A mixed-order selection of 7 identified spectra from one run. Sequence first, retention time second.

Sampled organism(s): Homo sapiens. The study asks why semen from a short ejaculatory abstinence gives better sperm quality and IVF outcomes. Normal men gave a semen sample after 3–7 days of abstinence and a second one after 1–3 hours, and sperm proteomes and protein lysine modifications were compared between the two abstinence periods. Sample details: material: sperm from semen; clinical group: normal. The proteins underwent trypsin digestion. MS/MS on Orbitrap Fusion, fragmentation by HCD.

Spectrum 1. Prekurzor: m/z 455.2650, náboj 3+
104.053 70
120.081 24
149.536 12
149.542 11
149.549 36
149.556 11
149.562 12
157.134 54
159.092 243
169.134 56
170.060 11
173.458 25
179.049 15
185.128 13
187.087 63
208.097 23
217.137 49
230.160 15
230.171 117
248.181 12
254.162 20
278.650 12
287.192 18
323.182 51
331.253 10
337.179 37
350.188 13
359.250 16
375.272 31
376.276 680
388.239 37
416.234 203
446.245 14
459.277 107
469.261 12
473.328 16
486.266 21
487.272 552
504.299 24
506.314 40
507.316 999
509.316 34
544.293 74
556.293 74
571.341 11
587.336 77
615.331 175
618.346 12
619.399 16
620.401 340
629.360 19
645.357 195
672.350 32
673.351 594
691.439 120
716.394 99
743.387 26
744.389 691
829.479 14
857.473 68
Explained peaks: 104.05 is immonium M | 157.13 is internal AL-CO | 159.09 is immonium W | 185.13 is internal AL | 230.17 is whole tag | 254.16 is y2++ | 287.19 is b1 | 359.25 is y1-NH3 | 376.28 is y1 | 388.24 is a2 | 416.23 is b2 | 459.28 is a3 | 469.26 is b3-H2O | 487.27 is b3 | 507.32 is y2 | 620.40 is y3 | 645.36 is a4 | 673.35 is b4 | 691.44 is y4 | 716.39 is a5 | 744.39 is b5 | 829.48 is a6 | 857.47 is b6
Candidates: {"(+229.16)-GEAWALMK(+229.16)": "99%"}
Retention time: 28.0 min

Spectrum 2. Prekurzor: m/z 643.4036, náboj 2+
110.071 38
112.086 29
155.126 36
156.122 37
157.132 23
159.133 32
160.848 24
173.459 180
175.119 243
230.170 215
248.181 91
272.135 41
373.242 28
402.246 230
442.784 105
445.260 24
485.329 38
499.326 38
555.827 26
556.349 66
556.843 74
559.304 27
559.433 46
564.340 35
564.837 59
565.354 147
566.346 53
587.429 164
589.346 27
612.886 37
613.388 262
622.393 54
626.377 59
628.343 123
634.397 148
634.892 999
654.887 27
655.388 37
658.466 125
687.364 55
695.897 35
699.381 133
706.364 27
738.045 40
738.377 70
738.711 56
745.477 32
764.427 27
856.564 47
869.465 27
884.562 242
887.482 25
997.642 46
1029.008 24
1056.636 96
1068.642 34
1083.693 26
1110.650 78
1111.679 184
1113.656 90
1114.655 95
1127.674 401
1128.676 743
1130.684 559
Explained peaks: 112.09 is immonium R-NH3 | 175.12 is y1 | 230.17 is whole tag | 272.14 is y2-NH3 | 402.25 is y3 | 442.78 is b4++ | 499.33 is b5++ | 556.35 is b6++ | 559.43 is a1 | 587.43 is b1 | 628.34 is y5 | 634.40 is p-H2O++ | 634.89 is p-NH3++ | 658.47 is b2 | 699.38 is y6 | 856.56 is a4 | 884.56 is b4 | 997.64 is b5 | 1083.69 is a6 | 1111.68 is b6
Candidates: {"(+229.16)-K(+229.16)APEINR": "90%"}
Retention time: 12.3 min

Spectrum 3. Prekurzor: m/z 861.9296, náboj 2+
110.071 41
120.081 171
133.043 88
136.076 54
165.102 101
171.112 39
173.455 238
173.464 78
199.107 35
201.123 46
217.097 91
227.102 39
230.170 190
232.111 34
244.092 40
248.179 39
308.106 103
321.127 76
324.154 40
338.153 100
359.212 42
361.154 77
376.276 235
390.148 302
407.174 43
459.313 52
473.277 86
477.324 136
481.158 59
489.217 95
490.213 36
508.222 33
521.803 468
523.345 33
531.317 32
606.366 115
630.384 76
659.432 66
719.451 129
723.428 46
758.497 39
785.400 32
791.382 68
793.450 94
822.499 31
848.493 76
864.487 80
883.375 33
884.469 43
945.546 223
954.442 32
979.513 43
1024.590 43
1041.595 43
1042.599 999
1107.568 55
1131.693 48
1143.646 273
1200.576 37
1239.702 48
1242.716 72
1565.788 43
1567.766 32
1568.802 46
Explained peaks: 120.08 is immonium F | 133.04 is immonium C(cam) | 171.11 is internal TP-CO | 199.11 is internal TP | 201.12 is internal VT | 227.10 is internal PE | 230.17 is whole tag | 308.11 is internal FC(+57.02) | 321.13 is b2 | 324.15 is internal PPE | 361.15 is internal C(+57.02)VT | 376.28 is y1 | 407.17 is internal FC(+57.02)V | 459.31 is y2-H2O | 473.28 is y6++ | 477.32 is y2 | 481.16 is b3 | 508.22 is internal FC(+57.02)VT | 521.80 is y7++ | 606.37 is y3 | 719.45 is y4 | 848.49 is y5 | 945.55 is y6 | 1024.59 is y7-H2O | 1042.60 is y7 | 1143.65 is y8 | 1242.72 is y9
Candidates: {"(+42.01)-MFC(+57.02)VTPPELETK(+229.16)": "90%"}
Retention time: 34.2 min

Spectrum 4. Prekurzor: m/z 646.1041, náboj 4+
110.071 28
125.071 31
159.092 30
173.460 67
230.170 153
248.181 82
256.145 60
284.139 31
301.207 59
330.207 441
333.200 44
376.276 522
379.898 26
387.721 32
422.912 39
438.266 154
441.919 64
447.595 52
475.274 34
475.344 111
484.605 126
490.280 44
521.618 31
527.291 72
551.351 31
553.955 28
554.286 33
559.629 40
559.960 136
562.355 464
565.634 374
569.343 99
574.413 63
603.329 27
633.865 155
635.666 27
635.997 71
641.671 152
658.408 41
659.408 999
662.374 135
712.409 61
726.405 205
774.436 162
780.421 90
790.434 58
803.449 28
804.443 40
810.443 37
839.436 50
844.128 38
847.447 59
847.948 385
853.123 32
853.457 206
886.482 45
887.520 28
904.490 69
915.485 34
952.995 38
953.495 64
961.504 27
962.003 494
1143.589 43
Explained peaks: 110.07 is immonium H | 159.09 is immonium W | 230.17 is whole tag | 256.15 is internal PW-CO | 284.14 is internal PW | 301.21 is b1 | 330.21 is y3++ | 333.20 is b4++ | 376.28 is y1 | 379.90 is b6+++ | 387.72 is y4++ | 422.91 is b7+++ | 438.27 is b2 | 441.92 is b8+++ | 484.61 is b9+++ | 527.29 is b10+++ | 551.35 is b3 | 562.36 is y2 | 565.63 is b11+++ | 569.34 is b6++ | 603.33 is b12+++ | 633.87 is b7++ | 641.67 is b13+++ | 659.41 is y3 | 662.37 is b8++ | 726.41 is b9++ | 774.44 is y4 | 780.42 is b5 | 790.43 is b10++ | 839.44 is b11-NH3++ | 847.95 is b11++ | 887.52 is y5 | 904.49 is b12++ | 953.00 is b13-H2O++ | 953.50 is b13-NH3++ | 962.00 is b13++
Candidates: {"(+229.16)-AHLNDK(+229.16)EGQQDLDPWK(+229.16)": "99%"}
Retention time: 21.1 min

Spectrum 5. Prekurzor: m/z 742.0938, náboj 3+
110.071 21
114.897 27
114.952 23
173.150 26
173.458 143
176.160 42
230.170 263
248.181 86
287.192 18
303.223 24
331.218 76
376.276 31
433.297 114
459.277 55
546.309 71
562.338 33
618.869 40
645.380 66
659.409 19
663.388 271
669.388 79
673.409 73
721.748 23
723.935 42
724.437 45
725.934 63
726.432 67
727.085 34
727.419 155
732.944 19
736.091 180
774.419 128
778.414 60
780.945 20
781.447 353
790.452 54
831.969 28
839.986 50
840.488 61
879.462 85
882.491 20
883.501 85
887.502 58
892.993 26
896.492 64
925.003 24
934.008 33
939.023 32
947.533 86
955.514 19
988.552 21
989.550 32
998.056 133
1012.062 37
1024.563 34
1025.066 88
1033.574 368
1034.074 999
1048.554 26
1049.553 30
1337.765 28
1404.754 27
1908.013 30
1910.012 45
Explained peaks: 230.17 is whole tag | 303.22 is a1 | 331.22 is b1 | 376.28 is y1 | 433.30 is y2 | 459.28 is b2 | 546.31 is b3 | 562.34 is y3 | 618.87 is y7++ | 645.38 is b4 | 663.39 is y4 | 669.39 is y8++ | 673.41 is b8++ | 723.94 is b9++ | 724.44 is b9++ iso1 | 725.93 is y9++ | 726.43 is y9++ iso1 | 736.09 is p-H2O+++ | 774.42 is b5 | 778.41 is y5 | 781.45 is b10++ | 790.45 is y10++ | 831.97 is b11++ | 839.99 is y11++ | 840.49 is y11++ iso1 | 879.46 is y6 | 883.50 is y12++ | 887.50 is b6 | 896.49 is b12++ | 925.00 is b13++ | 939.02 is y13-NH3++ | 947.53 is y13++ | 988.55 is b7 | 1337.77 is y8
Candidates: {"(+229.16)-TQSVEITK(+229.16)TDTEGK(+229.16)": "99%"}
Retention time: 18.2 min

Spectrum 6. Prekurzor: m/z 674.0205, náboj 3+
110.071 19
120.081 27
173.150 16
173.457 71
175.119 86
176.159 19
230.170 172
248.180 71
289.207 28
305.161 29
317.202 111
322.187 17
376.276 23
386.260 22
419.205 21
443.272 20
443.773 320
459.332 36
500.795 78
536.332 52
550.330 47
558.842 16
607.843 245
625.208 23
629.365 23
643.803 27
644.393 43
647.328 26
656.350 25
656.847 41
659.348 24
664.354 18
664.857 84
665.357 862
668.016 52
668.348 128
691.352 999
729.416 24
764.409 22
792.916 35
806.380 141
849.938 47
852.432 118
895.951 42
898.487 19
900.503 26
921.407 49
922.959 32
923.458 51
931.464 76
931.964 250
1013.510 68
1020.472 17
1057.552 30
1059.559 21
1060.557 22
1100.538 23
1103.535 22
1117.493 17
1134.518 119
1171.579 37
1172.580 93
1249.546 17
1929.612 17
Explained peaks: 120.08 is immonium F | 175.12 is y1 | 230.17 is whole tag | 289.21 is a1 | 305.16 is y2-NH3 | 317.20 is b1 | 322.19 is y2 | 386.26 is b3++ | 419.21 is y3-NH3 | 443.77 is b4++ | 500.80 is b5++ | 550.33 is b6++ | 607.84 is b7++ | 656.35 is b8-H2O++ | 656.85 is b8-NH3++ | 665.36 is b8++ | 668.02 is p-H2O+++ | 668.35 is p-NH3+++ | 691.35 is y6 | 764.41 is b10++ | 792.92 is b11++ | 806.38 is y7 | 849.94 is b12++ | 852.43 is y13++ | 898.49 is internal PK(+229.16)DNVD | 921.41 is y8 | 1020.47 is y9 | 1117.49 is y10-NH3 | 1134.52 is y10 | 1249.55 is y11
Candidates: {"(+229.16)-SPK(+229.16)DNVDDPTGNFR": "99%"}
Retention time: 17.7 min

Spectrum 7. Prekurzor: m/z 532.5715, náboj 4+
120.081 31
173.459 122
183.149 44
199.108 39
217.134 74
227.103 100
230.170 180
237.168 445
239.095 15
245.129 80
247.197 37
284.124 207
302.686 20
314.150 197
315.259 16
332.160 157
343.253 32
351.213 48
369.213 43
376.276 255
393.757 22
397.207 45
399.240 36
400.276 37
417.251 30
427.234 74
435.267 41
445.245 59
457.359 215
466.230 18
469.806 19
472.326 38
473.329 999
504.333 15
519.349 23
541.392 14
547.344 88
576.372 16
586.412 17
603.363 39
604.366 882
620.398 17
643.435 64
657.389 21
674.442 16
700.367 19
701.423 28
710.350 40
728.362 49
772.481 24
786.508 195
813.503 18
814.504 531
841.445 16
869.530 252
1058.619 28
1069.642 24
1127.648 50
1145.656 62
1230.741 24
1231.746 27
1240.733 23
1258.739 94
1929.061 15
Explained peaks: 120.08 is immonium F | 199.11 is internal PE-CO | 217.13 is internal PF-CO | 227.10 is internal PE | 230.17 is whole tag | 237.17 is y2++ | 245.13 is internal PF | 284.12 is internal PEG | 314.15 is internal PFS-H2O | 315.26 is a1 | 332.16 is internal PFS | 343.25 is b1 | 376.28 is y1 | 397.21 is internal LPEG | 400.28 is b2 | 435.27 is y6++ | 445.25 is internal IPFS | 473.33 is y2 | 519.35 is a3 | 547.34 is b3 | 576.37 is a4 | 586.41 is y3 | 604.37 is b4 | 643.44 is y4 | 657.39 is y10++ | 701.42 is b5 | 772.48 is y5 | 786.51 is a6 | 814.50 is b6 | 869.53 is y6 | 1058.62 is b8 | 1069.64 is y8 | 1127.65 is b9-H2O | 1145.66 is b9 | 1230.74 is a10 | 1231.75 is a10 iso1 | 1240.73 is b10-H2O | 1258.74 is b10
Candidates: {"(+229.16)-IGFGPIPFSLPEGLPK(+229.16)": "99%"}
Retention time: 36.0 min